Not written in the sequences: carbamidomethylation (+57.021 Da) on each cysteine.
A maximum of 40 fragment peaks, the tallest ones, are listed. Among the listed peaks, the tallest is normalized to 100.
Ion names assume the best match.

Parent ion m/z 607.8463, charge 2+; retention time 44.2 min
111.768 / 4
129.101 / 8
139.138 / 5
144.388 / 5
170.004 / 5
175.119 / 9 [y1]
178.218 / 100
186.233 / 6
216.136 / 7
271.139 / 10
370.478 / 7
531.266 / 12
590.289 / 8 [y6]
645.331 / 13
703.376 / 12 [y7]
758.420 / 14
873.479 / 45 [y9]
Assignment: VK(+114.04)GLLAAGTDR
Estimated probability: 0.90
Runners-up: n/a
Modified residues: a diglycine remnant of ubiquitin on K2 | Calculated monoisotopic mass: 1213.6779 Da | Intensity explained: 28% | Bonds covered: 4 of 10 | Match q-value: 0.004 | Protein match: Intraflagellar transport protein 140 homolog (IFT140, Q96RY7) | Residues: 335-345 | Taxon: Homo sapiens | Observed mass: 1213.678 Da

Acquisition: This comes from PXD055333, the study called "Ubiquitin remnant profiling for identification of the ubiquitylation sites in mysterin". The biological source of the sample is Homo sapiens. Experimental condition: strain: HEK293T; material: cells; genotype: mysterin RZ finger mutant (H4509A) overexpression; extract: K-ε-GG ubiquitin remnant peptide enrichment. The digesting enzyme was trypsin. Instrument: Orbitrap Fusion Lumos, HCD.